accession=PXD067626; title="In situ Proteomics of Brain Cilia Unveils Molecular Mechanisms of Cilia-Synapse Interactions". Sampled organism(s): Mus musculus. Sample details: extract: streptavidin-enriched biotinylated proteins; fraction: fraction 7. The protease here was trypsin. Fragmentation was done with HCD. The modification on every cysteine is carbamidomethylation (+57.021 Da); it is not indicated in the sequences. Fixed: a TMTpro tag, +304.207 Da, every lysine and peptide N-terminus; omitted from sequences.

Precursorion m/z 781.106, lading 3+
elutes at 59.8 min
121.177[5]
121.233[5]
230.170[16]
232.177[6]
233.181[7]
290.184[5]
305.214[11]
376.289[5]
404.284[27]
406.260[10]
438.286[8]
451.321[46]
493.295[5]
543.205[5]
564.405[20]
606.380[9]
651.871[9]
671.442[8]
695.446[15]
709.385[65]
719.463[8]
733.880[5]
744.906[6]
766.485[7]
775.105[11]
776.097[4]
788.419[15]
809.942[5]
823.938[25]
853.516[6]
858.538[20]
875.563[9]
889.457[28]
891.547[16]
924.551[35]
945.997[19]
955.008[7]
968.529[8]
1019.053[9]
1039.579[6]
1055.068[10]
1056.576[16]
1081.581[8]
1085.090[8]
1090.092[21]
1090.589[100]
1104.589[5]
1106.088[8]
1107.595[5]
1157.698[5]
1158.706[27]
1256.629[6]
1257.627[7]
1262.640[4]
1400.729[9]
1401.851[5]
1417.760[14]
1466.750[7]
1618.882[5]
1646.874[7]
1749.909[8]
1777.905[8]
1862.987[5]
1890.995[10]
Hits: {"TSILRPGGSEDASAMLK": "99%"}
PTMs: only the fixed ones
Formula: C88[13C]14H175N23[15N]4O32S
Monoisotopic mass: 2340.2968 Da
Matched intensity: 58%
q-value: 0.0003
Taxon: Mus musculus
Observed mass: 2340.296 Da
Order taken from the database: P6-E10
Fragment annotation:
121.177[5] (unassigned)
121.233[5] (unassigned)
230.170[16] (unassigned)
232.177[6] (unassigned)
233.181[7] (unassigned)
290.184[5] (unassigned)
305.214[11] (whole tag)
376.289[5] (unassigned)
404.284[27] (unassigned)
406.260[10] (b1)
438.286[8] (b5 2+)
451.321[46] (y1)
493.295[5] (b2)
543.205[5] (internal-PGGSED)
564.405[20] (y2)
606.380[9] (b3)
651.871[9] (b10 2+)
671.442[8] (unassigned)
695.446[15] (y3)
709.385[65] (b11 2+)
719.463[8] (b4)
733.880[5] (y12 2+)
744.906[6] (b12 2+)
766.485[7] (y4)
775.105[11] (precursor-H2O 3+)
776.097[4] (unassigned)
788.419[15] (b13 2+)
809.942[5] (unassigned)
823.938[25] (b14 2+)
853.516[6] (y5)
858.538[20] (b5-NH3)
875.563[9] (b5)
889.457[28] (b15 2+)
891.547[16] (unassigned)
924.551[35] (y6)
945.997[19] (b16 2+)
955.008[7] (unassigned)
968.529[8] (y16 2+)
1019.053[9] (unassigned)
1039.579[6] (y7)
1055.068[10] (unassigned)
1056.576[16] (unassigned)
1081.581[8] (unassigned)
1085.090[8] (unassigned)
1090.092[21] (unassigned)
1090.589[100] (unassigned)
1104.589[5] (unassigned)
1106.088[8] (unassigned)
1107.595[5] (unassigned)
1157.698[5] (unassigned)
1158.706[27] (unassigned)
1256.629[6] (unassigned)
1257.627[7] (unassigned)
1262.640[4] (unassigned)
1400.729[9] (b11-NH3)
1401.851[5] (unassigned)
1417.760[14] (b11)
1466.750[7] (y12)
1618.882[5] (a14)
1646.874[7] (b14)
1749.909[8] (a15)
1777.905[8] (b15)
1862.987[5] (a16)
1890.995[10] (b16)